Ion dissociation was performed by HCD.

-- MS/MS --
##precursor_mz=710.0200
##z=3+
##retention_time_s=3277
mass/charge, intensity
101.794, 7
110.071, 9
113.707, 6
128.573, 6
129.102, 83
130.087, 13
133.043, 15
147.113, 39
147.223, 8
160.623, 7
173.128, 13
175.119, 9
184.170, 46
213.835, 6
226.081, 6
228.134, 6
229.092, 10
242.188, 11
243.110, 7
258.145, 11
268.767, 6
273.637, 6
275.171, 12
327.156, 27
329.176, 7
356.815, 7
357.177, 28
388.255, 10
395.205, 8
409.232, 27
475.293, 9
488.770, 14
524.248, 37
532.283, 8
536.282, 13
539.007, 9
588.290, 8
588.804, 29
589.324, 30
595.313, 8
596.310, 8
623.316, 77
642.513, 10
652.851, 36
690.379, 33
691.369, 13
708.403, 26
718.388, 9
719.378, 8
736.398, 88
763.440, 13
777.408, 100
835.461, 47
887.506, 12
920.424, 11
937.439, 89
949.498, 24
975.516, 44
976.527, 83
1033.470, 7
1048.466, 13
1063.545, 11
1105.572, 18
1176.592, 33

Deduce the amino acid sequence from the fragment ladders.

A precursor at m/z 710.0200 with charge 3+ means a neutral mass of 2127.038 Da.

y ladder from the C-terminus, baseline water + proton = 19.018:
y1 147.113: +128.095 = K
y2 275.171: +128.058 = Q
y3 388.255: +113.084 = L/I
y4 475.293: +87.038 = S
y5 589.324: +114.031 = N
y6 690.379: +101.055 = T
y7 777.408: +87.029 = S
y8 937.439: +160.031 = C(+57.02)
Beyond the last y ion, up to the whole peptide (MH+): 1190.61 = an unresolved gap

We read the b series from the N-terminus, starting from a proton (1.007):
b 258.145: +257.138 = a gap that may be E + K, or R + T (this step gives no order)
b 395.205: +137.060 = H
b 524.248: +129.043 = E
b 623.316: +99.068 = V
b 736.398: +113.082 = L/I
b 835.461: +99.063 = V
b 949.498: +114.037 = N
b 1063.545: +114.047 = N

Across the two ladders, b 1063.545 to the complement of y 937.439: 128.07 = Q

Together the steps give <gap 257.138>HEVLVNNQC[Carbamidomethyl]STNSLQK, with each open stretch written as its mass. Read L as L or I.

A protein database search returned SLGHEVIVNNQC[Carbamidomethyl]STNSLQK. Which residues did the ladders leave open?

257.138 Da is SLG, whose residues add up to 257.138.
The peptide's calculated mass is 2127.038 Da.

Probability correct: 0.99
Explained peaks: {"777.408": "y7", "937.439": "y8", "736.398": "b7", "129.102": "y1-H2O", "623.316": "b6", "835.461": "b8", "147.113": "y1", "524.248": "b5", "690.379": "y6", "589.324": "y5", "409.232": "b8-H2O^2", "708.403": "a7", "949.498": "b9", "133.043": "Imm-C(cam)", "1048.466": "y9-NH3", "173.128": "a2", "130.087": "y1-NH3", "275.171": "y2", "920.424": "y8-NH3", "1063.545": "b10", "258.145": "b3", "229.092": "internal NN", "388.255": "y3", "475.293": "y4", "718.388": "b7-H2O", "110.071": "Imm-H", "532.283": "b10^2", "596.310": "b11^2", "395.205": "b4", "243.110": "internal NQ"}